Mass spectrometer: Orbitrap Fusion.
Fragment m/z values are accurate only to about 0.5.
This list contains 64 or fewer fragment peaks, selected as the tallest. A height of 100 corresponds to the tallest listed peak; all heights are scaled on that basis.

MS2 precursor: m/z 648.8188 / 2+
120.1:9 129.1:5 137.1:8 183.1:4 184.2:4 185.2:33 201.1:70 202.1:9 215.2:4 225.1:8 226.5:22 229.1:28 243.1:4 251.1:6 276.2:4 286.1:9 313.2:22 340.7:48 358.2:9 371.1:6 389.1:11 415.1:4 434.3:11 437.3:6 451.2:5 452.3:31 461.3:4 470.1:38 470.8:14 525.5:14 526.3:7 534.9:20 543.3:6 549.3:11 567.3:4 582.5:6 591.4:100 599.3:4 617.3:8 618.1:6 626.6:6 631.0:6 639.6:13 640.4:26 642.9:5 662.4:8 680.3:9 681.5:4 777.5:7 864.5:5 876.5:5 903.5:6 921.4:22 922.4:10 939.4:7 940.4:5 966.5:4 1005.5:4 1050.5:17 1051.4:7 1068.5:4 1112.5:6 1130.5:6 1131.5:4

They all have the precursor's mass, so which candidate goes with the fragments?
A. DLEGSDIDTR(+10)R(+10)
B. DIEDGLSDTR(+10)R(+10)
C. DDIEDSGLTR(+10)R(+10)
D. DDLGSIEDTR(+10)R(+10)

The peptide is DLEGSDIDTR(+10)R(+10) (A).

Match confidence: 98%
Ions assigned:
185.2: y1
201.1: a2
229.1: b2
340.7: y5++
358.2: b3
415.1: b4
434.3: y3-H2O
452.3: y3
470.1: y8++
534.9: y9++
549.3: y4-H2O
567.3: y4
591.4: y10++
599.3: b6-H2O
617.3: b6
639.6: precursor-H2O++
662.4: y5-H2O
680.3: y5
681.5: y5 M+1
921.4: y8-H2O
939.4: y8
940.4: y8 M+1
1050.5: y9-H2O
1068.5: y9
1112.5: b10